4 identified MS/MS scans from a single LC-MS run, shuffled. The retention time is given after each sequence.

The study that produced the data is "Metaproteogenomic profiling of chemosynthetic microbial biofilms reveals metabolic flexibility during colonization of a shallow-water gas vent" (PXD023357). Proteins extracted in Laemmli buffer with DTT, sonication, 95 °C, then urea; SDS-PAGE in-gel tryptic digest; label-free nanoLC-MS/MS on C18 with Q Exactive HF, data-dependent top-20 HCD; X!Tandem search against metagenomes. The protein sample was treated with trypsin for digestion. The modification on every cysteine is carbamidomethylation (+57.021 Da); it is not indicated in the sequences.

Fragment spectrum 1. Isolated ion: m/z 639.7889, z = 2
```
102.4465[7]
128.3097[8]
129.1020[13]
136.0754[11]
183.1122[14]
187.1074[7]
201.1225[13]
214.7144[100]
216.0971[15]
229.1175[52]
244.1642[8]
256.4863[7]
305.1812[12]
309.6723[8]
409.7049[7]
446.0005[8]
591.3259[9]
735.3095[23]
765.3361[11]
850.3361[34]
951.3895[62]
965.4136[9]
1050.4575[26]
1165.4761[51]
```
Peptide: IDVTN[+0.9840]NTDEEK
Est. probability: 95%
Peak identities:
951.3895 y8
229.1175 b2
1165.4761 y10
850.3361 y7
1050.4575 y9
735.3095 y6
216.0971 internal NT
129.1020 y1-18
201.1225 a2
RT (min): 40.1

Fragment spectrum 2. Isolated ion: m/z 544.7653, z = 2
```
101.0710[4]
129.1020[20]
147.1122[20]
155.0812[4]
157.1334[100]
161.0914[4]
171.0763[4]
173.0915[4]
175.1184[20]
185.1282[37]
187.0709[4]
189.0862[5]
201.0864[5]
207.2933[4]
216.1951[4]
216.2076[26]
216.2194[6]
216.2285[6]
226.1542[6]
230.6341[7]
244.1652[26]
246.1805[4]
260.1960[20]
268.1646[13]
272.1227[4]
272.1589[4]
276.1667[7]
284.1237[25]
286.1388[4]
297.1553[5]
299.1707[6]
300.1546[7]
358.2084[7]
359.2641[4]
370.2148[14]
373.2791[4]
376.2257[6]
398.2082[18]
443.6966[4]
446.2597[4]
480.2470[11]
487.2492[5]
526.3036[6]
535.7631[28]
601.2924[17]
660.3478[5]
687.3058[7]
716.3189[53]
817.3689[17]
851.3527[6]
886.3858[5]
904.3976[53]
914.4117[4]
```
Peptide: ALSTN[+0.9840]NENPK
Est. probability: 95%
Peak identities:
157.1334 a2
904.3976 y8
716.3189 y6
185.1282 b2
535.7631 prec-18^2
244.1652 y2
129.1020 y1-18
147.1122 y1
817.3689 y7
601.2924 y5
358.2084 y3
226.1542 y2-18
886.3858 y8-18
487.2492 y4
189.0862 internal ST
272.1589 b3
171.0763 internal ST-18
443.6966 y8-18^2
161.0914 internal ST-28
RT (min): 27.8

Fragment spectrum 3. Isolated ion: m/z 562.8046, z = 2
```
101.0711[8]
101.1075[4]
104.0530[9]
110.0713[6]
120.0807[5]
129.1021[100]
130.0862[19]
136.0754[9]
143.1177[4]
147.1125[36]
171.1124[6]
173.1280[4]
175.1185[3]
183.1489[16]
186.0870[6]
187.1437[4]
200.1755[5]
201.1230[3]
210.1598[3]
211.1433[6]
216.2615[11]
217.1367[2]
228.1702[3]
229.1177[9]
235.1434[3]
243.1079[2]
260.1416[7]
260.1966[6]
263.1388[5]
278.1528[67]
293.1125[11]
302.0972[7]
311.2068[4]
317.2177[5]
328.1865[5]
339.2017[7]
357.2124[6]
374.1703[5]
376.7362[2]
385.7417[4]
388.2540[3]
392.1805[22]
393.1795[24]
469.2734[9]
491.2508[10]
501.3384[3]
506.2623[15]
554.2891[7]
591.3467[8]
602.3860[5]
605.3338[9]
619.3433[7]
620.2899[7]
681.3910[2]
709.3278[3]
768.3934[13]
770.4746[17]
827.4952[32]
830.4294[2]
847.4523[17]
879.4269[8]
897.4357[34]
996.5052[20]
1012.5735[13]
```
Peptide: KVEYVIN[+0.9840]MK
Est. probability: 99%
Peak identities:
129.1021 y1-18
278.1528 y2
147.1125 y1
897.4357 y7
393.1795 y3
392.1805 internal VEY
996.5052 y8
130.0862 y1-17
847.4523 b7
506.2623 y4
768.3934 y6
293.1125 internal EY
491.2508 internal VEYV
104.0530 imm(M)
229.1177 internal VE
136.0754 imm(Y)
605.3338 y5
879.4269 y7-18
591.3467 a5
619.3433 b5
554.2891 prec-17^2
339.2017 b3-18
260.1416 y2-18
357.2124 b3
211.1433 b2-17
328.1865 internal VIN[+0.9840]
374.1703 internal VEY-18
200.1755 a2
263.1388 internal YV
101.1075 a1
235.1434 internal YV-28
228.1702 b2
210.1598 b2-18
201.1230 internal VE-28
830.4294 b7-17
RT (min): 69.2

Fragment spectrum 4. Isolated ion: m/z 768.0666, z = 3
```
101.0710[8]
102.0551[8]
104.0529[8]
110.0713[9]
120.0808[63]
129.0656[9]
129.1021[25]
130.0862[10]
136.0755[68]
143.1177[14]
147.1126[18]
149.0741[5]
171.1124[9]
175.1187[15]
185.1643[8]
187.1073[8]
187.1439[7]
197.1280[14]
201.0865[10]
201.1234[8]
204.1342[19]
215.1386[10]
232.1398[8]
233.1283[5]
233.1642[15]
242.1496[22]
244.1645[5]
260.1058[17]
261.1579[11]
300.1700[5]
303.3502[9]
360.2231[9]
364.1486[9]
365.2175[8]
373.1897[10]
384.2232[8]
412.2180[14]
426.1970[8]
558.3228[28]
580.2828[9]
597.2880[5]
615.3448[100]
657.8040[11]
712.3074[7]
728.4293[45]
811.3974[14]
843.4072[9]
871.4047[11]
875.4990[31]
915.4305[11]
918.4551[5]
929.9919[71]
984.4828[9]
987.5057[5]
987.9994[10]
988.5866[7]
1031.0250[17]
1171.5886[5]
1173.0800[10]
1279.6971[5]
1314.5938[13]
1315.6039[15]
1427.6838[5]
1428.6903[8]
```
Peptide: AGLSDPNRPN[+0.9840]GSFLFLGPTGVGK
Est. probability: 90%
Peak identities:
615.3448 y7
929.9919 y18^2
120.0808 imm(F)
728.4293 y8
875.4990 y9
558.3228 y6
129.1021 y1-18
242.1496 b3
204.1342 y2
147.1126 y1
1031.0250 y20^2
233.1642 internal FL-28
1315.6039 b13 isotope
811.3974 b8
412.2180 internal PTGVG
143.1177 internal GL-28
1314.5938 b13
261.1579 internal FL
657.8040 b13^2
130.0862 y1-17
987.9994 y19^2 isotope
360.2231 y4
580.2828 internal PNRPN[+0.9840]
171.1124 internal GL
129.0656 b2
101.0710 a2
426.1970 b5-18
1428.6903 b14 isotope
201.1234 internal LS
187.1073 y2-17
988.5866 y10
1279.6971 y13
1427.6838 b14
987.5057 y19^2
RT (min): 130.9